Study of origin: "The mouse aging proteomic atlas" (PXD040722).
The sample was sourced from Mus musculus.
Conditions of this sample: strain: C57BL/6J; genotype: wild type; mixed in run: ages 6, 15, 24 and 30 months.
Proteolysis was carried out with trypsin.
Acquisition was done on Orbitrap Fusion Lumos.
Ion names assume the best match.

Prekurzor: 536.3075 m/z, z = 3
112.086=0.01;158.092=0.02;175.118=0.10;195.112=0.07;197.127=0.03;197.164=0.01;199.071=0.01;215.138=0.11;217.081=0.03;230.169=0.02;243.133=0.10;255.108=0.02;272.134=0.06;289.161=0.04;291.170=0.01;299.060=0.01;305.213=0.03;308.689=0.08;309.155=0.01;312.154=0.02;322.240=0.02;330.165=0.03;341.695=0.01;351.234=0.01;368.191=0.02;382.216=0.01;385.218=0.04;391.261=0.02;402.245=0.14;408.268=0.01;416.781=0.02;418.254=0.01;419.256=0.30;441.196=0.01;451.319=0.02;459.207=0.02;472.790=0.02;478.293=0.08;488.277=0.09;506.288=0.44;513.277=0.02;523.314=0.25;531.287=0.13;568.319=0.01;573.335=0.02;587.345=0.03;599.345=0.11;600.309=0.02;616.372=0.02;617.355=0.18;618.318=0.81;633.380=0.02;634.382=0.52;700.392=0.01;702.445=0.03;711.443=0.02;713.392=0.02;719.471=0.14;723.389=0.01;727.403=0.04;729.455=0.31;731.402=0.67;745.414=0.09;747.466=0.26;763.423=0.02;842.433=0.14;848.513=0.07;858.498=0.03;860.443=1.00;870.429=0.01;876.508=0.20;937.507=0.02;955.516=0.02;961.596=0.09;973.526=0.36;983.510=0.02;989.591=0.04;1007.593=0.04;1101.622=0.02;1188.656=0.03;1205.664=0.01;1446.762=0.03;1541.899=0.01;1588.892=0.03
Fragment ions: 112.09 -> R-NH3 immonium, 158.09 -> y1-NH3, 175.12 -> y1, 199.07 -> internal SE-H2O, 215.14 -> internal IE-CO, 217.08 -> internal SE, 243.13 -> internal IE, 272.13 -> y2-NH3, 289.16 -> y2, 305.21 -> intact tag, 308.69 -> b3-H2O++, 312.15 -> internal EIS-H2O, 330.17 -> internal EIS, 385.22 -> y3-NH3, 402.25 -> y3, 459.21 -> internal EISE, 513.28 -> y4-H2O, 531.29 -> y4, 600.31 -> y5-H2O, 616.37 -> b3-H2O, 617.36 -> b3-NH3, 618.32 -> y5, 634.38 -> b3, 713.39 -> y6-H2O, 719.47 -> a4, 729.46 -> b4-H2O, 731.40 -> y6, 747.47 -> b4, 842.43 -> y7-H2O, 848.51 -> a5, 858.50 -> b5-H2O, 860.44 -> y7, 876.51 -> b5, 955.52 -> y8-H2O, 961.60 -> a6, 973.53 -> y8, 989.59 -> b6, 1205.66 -> b8
Best candidate: NSK(+304.21)IEISELNR - confident
Mods: a TMTpro tag on K3
Theoretical neutral mass: 1605.9011 Da
Mass error: -0.3 ppm
Intensity explained: 73%
Bond coverage: 8 of 10
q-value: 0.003
Protein match: Keratin, type II cytoskeletal 1 (KRT1, P04264)
Residues: 393-403
Protein's organism: Homo sapiens
Neutral mass: 1605.901 Da
Stretches of unproven order: N1-K3